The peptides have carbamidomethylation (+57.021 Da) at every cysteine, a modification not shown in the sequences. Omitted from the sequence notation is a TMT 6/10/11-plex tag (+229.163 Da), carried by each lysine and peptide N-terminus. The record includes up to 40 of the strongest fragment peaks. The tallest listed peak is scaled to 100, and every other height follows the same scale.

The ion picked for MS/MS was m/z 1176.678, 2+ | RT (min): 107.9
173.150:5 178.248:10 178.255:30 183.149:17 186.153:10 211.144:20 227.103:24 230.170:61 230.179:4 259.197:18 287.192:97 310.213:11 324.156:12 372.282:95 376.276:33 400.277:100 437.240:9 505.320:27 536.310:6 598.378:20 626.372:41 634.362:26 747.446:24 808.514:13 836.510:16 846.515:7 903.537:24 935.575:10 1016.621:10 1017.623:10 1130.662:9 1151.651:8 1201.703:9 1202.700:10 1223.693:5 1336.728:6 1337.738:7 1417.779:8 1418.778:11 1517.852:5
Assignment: GIPEPIVSEANLGVIEEK
Confidence: almost certain
Calculated monoisotopic mass: 2351.3354 Da
Share of listed intensity explained: 92%
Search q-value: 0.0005
Observed mass: 2351.341 Da
Residues whose order the peaks leave open: P3-E4, P5-I6, S8-E9
Ions assigned: IP-CO internal 183.149 | IP internal 211.144 | PE internal 227.103 | cleaved tag 230.170 | a1 259.197 | b1 287.192 | PIV internal 310.213 | PEP internal 324.156 | a2 372.282 | y1 376.276 | b2 400.277 | IPEP internal 437.240 | y2 505.320 | PEPIV internal 536.310 | a4 598.378 | b4 626.372 | y3 634.362 | y4 747.446 | a6 808.514 | b6 836.510 | y5 846.515 | y6 903.537 | b7 935.575 | y7 1016.621 | y7 isotope 1017.623 | y8 1130.662 | b9 1151.651 | y9 1201.703 | y9 isotope 1202.700 | b11 1336.728 | b11 isotope 1337.738 | y11 1417.779 | y11 isotope 1418.778

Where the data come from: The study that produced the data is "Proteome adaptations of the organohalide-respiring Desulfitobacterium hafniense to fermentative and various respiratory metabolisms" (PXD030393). Biological source: Desulfitobacterium hafniense DCB-2. Recorded for this sample: strain: DCB-2; material: cells; extract: OFF-Gel peptide fraction; fraction: 01. The protein sample was treated with trypsin for digestion. The fragmentation method was HCD, and the measurements were made on Orbitrap Fusion Lumos.